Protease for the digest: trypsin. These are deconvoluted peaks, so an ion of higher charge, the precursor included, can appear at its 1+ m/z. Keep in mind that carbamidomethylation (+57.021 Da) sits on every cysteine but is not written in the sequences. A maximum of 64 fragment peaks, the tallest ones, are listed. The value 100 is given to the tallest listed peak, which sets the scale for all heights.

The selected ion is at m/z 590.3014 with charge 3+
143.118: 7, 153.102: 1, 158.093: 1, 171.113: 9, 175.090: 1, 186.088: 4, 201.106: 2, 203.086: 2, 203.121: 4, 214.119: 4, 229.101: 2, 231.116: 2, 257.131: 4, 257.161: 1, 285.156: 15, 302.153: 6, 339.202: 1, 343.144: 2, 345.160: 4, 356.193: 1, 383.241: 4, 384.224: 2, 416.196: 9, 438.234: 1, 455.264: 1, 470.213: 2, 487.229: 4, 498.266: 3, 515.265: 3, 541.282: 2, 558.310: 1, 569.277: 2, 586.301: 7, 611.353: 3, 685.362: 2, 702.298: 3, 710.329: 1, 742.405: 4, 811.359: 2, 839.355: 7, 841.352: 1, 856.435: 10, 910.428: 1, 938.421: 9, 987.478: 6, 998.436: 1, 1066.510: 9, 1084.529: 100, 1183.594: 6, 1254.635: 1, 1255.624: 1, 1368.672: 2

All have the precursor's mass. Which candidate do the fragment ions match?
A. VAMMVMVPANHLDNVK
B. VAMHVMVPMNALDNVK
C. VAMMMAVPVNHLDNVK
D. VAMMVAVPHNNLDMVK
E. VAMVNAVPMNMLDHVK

VAMVNAVPMNMLDHVK, choice E. The b and y ions that match come to 2 for A, 2 for B, 2 for C, 2 for D and 14 for E.

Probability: 99%
Explained peaks:
143.118 a2
153.102 b2-H2O
158.093 int. NA-CO
171.113 b2
175.090 int. AM-CO
186.088 int. NA
201.106 int. PM-CO
203.086 int. AM
203.121 int. MV-CO
214.119 int. VN
229.101 int. PM
231.116 int. MV
285.156 int. VNA
302.153 b3
343.144 int. PMN
345.160 int. MVN
383.241 y3
384.224 int. VNAV
416.196 int. AMVN
498.266 y4
515.265 b5
558.310 a6
569.277 b6-NH3
586.301 b6
611.353 y5
685.362 b7
702.298 int. PMNMLD
856.435 y7
987.478 y8
1066.510 y9-H2O
1084.529 y9
1183.594 y10
1254.635 y11
1368.672 y12